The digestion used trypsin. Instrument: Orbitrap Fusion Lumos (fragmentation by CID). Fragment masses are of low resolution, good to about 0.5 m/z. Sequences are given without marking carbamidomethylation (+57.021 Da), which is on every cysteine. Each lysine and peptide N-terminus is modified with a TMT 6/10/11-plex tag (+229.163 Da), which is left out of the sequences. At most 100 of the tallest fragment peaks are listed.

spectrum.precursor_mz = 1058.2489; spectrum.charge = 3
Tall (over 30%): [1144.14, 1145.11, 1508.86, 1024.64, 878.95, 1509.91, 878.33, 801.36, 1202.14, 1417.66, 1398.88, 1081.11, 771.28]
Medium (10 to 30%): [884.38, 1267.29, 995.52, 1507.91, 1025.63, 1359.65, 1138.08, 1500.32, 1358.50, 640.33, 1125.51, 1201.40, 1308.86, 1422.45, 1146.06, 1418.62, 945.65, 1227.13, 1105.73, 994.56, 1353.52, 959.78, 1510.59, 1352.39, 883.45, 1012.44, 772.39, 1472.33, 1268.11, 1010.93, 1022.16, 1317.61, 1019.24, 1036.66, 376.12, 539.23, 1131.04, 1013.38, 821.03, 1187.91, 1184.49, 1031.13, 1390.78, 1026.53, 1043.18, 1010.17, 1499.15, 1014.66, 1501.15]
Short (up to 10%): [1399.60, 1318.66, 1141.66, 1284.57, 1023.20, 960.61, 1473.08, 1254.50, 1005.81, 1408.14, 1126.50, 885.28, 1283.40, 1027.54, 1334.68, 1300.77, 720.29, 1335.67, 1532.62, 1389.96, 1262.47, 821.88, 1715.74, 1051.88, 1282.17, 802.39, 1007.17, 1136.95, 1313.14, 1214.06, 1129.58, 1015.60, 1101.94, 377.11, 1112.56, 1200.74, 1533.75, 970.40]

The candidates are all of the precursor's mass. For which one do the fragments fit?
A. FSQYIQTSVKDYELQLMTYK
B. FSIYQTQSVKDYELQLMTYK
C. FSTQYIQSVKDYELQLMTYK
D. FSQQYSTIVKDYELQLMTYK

It's D: FSQQYSTIVKDYELQLMTYK. The b and y ions that match come to 25 for A, 25 for B, 25 for C and 32 for D.

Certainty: 99%
Labelled peaks:
376.12 y1
539.23 y2
640.33 y3
720.29 b4
771.28 y4
772.39 y4 isotope
821.03 b10^2
878.95 b11^2
883.45 b5
884.38 y5
885.28 y5 isotope
945.65 y11^2
959.78 b12^2
970.40 b6
995.52 y12^2 or y6-NH3
1012.44 y6
1024.64 b13^2
1081.11 b14^2
1101.94 y14^2
1125.51 y7
1126.50 y7 isotope
1184.49 b8
1202.14 b16^2
1227.13 y16^2
1254.50 y8
1267.29 b17^2
1282.17 y17-H2O^2
1317.61 b18^2
1398.88 y19^2
1399.60 y9-H2O or b19^2
1417.66 y9
1418.62 y9 isotope
1532.62 y10
1533.75 y10 isotope